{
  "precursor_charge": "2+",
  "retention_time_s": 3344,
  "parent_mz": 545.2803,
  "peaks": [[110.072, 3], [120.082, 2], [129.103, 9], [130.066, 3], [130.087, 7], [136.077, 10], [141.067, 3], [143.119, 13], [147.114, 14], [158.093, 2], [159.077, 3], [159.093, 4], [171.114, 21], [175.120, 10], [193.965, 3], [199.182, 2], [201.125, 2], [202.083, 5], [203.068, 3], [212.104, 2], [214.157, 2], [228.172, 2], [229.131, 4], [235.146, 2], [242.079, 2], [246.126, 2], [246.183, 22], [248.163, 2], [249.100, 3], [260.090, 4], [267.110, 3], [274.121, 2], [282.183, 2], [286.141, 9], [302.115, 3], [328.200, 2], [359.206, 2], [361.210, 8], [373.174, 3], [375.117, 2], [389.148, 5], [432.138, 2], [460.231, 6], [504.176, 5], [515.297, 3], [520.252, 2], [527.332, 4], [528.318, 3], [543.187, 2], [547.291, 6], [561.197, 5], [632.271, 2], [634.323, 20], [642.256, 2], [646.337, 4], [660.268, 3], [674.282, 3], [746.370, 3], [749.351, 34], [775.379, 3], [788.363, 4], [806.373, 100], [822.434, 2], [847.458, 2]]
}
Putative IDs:
- (+42.01)-KLGDSWDVK	highly likely, 90%
Modified residues: acetylation on the N-terminus
Chemical formula: C49H76N12O16
Calculated monoisotopic mass: 1088.5502 Da
Precursor error: -3.8 ppm
Intensity explained: 72%
Protein: Pancreatic adenocarcinoma up-regulated factor (ZG16B, Q96DA0)
Protein positions: 56-64
Taxon: Homo sapiens
Measured neutral mass: 1088.546 Da
Residues the ladder does not order: none
Labelled peaks: {"147.114": "y1", "246.183": "y2", "361.210": "y3", "547.291": "y4", "634.323": "y5", "749.351": "y6", "806.373": "y7", "460.231": "y8^2", "171.114": "b1", "129.103": "y1-H2O", "130.087": "y1-NH3", "228.172": "y2-H2O", "788.363": "y7-H2O", "143.119": "a1", "203.068": "internal DS", "242.079": "internal GDS-H2O", "246.126": "internal SW-CO", "260.090": "internal GDS", "274.121": "internal SW", "286.141": "internal LGD", "302.115": "internal WD", "373.174": "internal LGDS", "389.148": "internal DSW", "504.176": "internal DSWD", "159.093": "immonium W"}

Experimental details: The analysed material came from Homo sapiens. Sample details: material: saliva; clinical group: healthy. Fragmented using HCD.